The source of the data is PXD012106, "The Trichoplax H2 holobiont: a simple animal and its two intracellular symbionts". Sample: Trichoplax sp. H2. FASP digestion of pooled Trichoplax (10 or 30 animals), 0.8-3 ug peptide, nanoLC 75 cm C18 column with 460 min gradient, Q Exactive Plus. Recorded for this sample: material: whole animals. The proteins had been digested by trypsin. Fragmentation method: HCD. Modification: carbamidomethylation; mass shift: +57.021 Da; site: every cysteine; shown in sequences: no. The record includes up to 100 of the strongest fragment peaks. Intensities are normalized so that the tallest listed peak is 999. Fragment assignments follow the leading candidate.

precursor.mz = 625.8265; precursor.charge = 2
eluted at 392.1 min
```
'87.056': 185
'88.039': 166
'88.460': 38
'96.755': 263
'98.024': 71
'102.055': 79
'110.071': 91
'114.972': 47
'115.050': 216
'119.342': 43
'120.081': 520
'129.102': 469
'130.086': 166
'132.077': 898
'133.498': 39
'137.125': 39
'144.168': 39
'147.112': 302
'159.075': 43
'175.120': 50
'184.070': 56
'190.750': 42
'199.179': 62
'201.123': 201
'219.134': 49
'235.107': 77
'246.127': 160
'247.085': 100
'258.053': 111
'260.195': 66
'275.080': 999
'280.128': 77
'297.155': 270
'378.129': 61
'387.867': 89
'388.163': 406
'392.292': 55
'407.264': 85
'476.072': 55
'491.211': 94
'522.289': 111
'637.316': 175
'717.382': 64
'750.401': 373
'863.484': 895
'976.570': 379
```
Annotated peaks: 275.08 b_2; 863.48 y_7; 120.08 imm(F); 129.10 y_1-H2O; 388.16 b_3; 976.57 y_8; 750.40 y_6; 147.11 y_1; 87.06 a_1; 637.32 y_5; 88.04 imm(D); 130.09 y_1-NH3; 258.05 b_2-NH3; 522.29 y_4; 247.09 a_2; 491.21 internal-LDDF; 407.26 y_3; 260.20 y_2; 378.13 internal-DDF
Peptide matches:
1. NCILLDDFLK	high
Mods: only the fixed ones
Monoisotopic mass: 1249.6377 Da
Bond coverage: 8 of 9
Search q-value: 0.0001
Source protein: Acetoacetyl-CoA synthetase (TRIADDRAFT_26822, B3RZ05)
Position in protein: 247-256
Observed mass: 1249.638 Da